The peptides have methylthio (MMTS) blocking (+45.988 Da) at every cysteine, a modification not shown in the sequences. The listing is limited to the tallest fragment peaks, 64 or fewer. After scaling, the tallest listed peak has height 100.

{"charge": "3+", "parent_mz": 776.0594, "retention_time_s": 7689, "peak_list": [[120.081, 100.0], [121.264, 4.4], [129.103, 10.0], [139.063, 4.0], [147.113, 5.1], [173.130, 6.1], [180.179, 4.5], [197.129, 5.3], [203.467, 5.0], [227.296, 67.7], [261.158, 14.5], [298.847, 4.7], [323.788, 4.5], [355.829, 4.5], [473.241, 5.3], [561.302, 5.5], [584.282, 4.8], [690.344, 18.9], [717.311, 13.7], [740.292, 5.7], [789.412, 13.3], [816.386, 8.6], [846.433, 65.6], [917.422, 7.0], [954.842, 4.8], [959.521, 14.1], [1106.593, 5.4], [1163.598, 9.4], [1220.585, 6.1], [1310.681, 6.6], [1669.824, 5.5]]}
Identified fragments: y1 at 147.113, y2 at 261.158, y5 at 561.302, y6 at 690.344, y7 at 789.412, y8 at 846.433, y9 at 959.521, y10 at 1106.593, y11 at 1163.598, y12 at 1310.681, b8 at 917.422, b11 at 1220.585, y1-H2O at 129.103, a2 at 173.130, int PV at 197.129, int PVFE at 473.241, int PVFEED at 717.311, immonium F at 120.081
Peptide: LSPVFEEDVFGFLGVENSVNK
Assignment confidence: confident, 99%
Monoisotopic mass: 2325.1529 Da | Precursor error: +1.5 ppm | Matched intensity: 71% | Precursor neutral mass: 2325.156 Da | Order not shown by the fragments: L1-D8, N17-V19

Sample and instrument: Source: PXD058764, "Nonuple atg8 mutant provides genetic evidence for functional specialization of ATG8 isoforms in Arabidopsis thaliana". Source species: Arabidopsis thaliana. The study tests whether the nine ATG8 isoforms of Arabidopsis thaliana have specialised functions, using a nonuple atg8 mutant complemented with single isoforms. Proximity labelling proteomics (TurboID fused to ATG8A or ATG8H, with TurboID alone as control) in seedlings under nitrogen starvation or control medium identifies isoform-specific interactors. Protein cleavage by trypsin. Peptides were fragmented with HCD and the spectra were recorded on Orbitrap Exploris 480.